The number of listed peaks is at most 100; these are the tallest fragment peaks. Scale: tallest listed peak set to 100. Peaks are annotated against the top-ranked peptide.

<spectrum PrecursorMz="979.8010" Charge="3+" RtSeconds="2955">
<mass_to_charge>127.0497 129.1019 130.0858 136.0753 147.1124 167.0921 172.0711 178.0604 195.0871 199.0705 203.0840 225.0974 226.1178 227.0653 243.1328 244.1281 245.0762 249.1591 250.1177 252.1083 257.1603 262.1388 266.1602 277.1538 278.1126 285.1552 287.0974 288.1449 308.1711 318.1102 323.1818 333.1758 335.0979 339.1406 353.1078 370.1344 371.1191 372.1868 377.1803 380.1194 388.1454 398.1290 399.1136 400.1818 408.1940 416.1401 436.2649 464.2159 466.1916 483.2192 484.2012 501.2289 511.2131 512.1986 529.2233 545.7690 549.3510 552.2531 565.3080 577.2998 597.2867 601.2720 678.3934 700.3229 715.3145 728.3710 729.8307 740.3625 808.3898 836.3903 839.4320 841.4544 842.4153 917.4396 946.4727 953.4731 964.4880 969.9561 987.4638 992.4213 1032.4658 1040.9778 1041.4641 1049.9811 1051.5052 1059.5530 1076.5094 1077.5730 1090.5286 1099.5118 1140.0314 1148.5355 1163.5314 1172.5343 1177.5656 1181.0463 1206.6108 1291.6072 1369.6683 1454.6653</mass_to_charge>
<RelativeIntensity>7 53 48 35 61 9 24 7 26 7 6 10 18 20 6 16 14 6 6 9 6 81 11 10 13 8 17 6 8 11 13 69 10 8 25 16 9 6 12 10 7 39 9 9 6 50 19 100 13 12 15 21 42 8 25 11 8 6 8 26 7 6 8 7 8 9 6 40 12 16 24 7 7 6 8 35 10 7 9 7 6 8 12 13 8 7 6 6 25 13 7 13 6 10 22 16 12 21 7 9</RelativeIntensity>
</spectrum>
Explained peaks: y1 +K (147.11) | y2 +D (262.14) | y3 +A (333.18) | y3^2 (167.09) | y4 +M (464.22) | y5 +I (577.30) | y6 +Y (740.36) | y7 +V (839.43) | y8 +N (953.47) | y9 +H (1090.53) | y9^2 (545.77) | y10 +S (1177.57) | y11 +N (1291.61) | y12 +Y (1454.67) | y17^2 (1051.51) | y19^2 +GH (1148.54) | b2 +ED (245.08) | b4 +GN (416.14) | b5 +I (529.22) | b8 +LGH (836.39) | b9 +K (964.49) | b10 +L (1077.57) | b11 +E (1206.61) | b12 +Y (1369.67) | b18^2 (1049.98) | b19^2 +V (1099.51) | b20^2 +Y (1181.05) | y1-18 (129.10) | y1-17 (130.09) | y2-18 (244.13) | y19-17^2 (1140.03) | b2-18 (227.07) | b4-18 (398.13) | b4-17 (399.11) | b5-18 (511.21) | b5-17 (512.20) | b9-18 (946.47) | b10-18 (1059.55) | b18-18^2 (1040.98) | b18-17^2 (1041.46) | b20-17^2 (1172.53) | a4 (388.15) | a5 (501.23) | a8 (808.39) | internal-GN (172.07) | internal-GH (195.09) | internal-MA (203.08) | internal-SH (225.10) | internal-LE (243.13) | internal-YI-28 (249.16) | internal-YN-28 (250.12) | internal-HN (252.11) | internal-HK (266.16) | internal-YI (277.15) | internal-YN (278.11) | internal-GNI (285.16) | internal-DGN (287.10) | internal-LGH (308.17) | internal-MAD (318.11) | internal-GHK (323.18) | internal-NSH (339.14) | internal-NVY (377.18) | internal-DGNI (400.18) | internal-YIM (408.19) | internal-LGHK (436.26) | immonium Y (136.08)
ID: EDGNILGHKLEYNYNSHNVYIMADK
How sure: 99%
Mass error: +1.7 ppm
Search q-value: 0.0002
Taxon: Aequorea victoria
Precursor neutral mass: 2936.381 Da
Order taken from the database: E1-D2, G3-N4, G7-H8

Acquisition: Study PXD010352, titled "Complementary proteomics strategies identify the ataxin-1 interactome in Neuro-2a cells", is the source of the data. Species of origin: Mus musculus. Conditions of this sample: strain: Neuro-2a; material: cell lysate pulldown; genotype: GFP-ataxin-1[85Q] expression; treatment: arsenite; dose: 300 uM; time: 1 h arsenite after 24 h transfection; extract: GFP-trap pulldown. Proteins were cut into peptides with trypsin. Run on Q Exactive.